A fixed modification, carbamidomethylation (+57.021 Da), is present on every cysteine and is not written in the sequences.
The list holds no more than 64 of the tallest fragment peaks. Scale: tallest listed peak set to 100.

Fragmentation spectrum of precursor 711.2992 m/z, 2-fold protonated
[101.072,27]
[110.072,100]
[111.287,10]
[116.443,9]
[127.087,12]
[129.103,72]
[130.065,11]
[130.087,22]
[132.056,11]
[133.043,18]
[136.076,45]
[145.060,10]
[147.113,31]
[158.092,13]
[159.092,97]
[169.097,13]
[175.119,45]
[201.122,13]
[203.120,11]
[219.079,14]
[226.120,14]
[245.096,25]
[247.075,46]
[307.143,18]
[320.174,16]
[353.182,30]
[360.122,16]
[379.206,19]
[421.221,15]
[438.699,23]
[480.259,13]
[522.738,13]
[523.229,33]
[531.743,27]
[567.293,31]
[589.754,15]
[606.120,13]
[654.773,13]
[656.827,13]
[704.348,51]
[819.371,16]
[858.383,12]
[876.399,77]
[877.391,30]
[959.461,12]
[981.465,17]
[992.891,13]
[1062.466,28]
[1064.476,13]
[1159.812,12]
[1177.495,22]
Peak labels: y1+ = 175.119; y3+ = 379.206; y4+ = 480.259; y5+ = 567.293; y6+ = 704.348; y7+ = 819.371; y8+ = 876.399; y8++ = 438.699; y9+ = 1062.466; y9++ = 531.743; y10+ = 1177.495; y11++ = 654.773; b2+ = 245.096; b3+ = 360.122; y1-NH3+ = 158.092; y8-H2O+ = 858.383; y9-H2O++ = 522.738; y9-NH3++ = 523.229; internal MD-CO = 219.079; internal MD = 247.075; H immonium = 110.072; W immonium = 159.092
Likeliest peptide: [Acetyl]-AMDWGDHSTGFR
Certainty: 99%
Elemental formula: C61H84N18O20S; Explained intensity: 57%; Measured neutral mass: 1420.584 Da

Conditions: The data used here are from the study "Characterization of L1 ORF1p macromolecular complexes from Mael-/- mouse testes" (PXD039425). The sample comes from Mus musculus. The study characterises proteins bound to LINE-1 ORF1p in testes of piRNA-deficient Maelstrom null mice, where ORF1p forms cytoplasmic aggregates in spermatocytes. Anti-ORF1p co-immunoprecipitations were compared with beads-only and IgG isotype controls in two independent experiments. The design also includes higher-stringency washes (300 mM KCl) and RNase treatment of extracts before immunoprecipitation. Conditions of this sample: strain: C57BL/6; material: testis extract; genotype: Mael knockout; time: 3 months of age; treatment: anti-ORF1p immunoprecipitation; extract: 300 mM KCl wash; rnase treatment: none. The digest was prepared with trypsin. Instrument and fragmentation method: Q Exactive, HCD.